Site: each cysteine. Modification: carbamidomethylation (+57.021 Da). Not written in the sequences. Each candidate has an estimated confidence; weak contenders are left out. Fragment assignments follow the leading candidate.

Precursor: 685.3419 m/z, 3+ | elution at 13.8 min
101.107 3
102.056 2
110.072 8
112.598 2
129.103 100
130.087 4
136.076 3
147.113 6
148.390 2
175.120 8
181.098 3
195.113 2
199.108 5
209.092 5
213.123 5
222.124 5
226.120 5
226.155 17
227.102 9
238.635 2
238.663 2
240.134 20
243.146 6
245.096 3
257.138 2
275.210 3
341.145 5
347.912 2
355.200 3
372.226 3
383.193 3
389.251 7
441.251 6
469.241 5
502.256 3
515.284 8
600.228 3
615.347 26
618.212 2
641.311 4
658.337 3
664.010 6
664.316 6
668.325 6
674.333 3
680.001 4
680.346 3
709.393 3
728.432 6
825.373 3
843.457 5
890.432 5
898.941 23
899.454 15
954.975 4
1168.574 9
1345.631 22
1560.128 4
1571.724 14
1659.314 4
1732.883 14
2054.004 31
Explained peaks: y1-H2O at 129.103, p at 2054.004, y5 at 615.347, y15++ at 898.941, y11 at 1345.631, b2-H2O at 240.134, y15-CH4SO at 1732.883, y13 at 1571.724, y3 at 389.251, p-CH4SO+++ at 664.010, y1 at 147.113, y11-H2O++ at 664.316, y6 at 728.432, y15-NH3++ at 890.432, internal PENK at 469.241, y7 at 843.457, internal PEN at 341.145, y1-NH3 at 130.087, y2 at 275.210, b6 at 709.393, y3-NH3 at 372.226, b3 at 355.200, a1 at 101.107, internal PM(+15.99)EED at 618.212, Imm-E at 102.056
Sequence: KEPKPEPM(+15.99)EEDLPENKK [secure]
Formula: C88H144N22O32S
Calculated monoisotopic mass: 2053.0038 Da
Precursor error: +0.0 ppm
Share of listed intensity explained: 64%
From protein: Stress-induced-phosphoprotein 1 (Stip1, Q60864)
Protein's organism: Mus musculus
Residues whose order the peaks leave open: K1-E2, P5-E6, P7-E10, P13-E14

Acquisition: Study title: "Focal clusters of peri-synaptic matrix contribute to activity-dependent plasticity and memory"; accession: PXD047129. The sample analysed here came from Mus musculus. Proteins were subjected to digestion with trypsin. Instrument for these spectra: Q Exactive HF.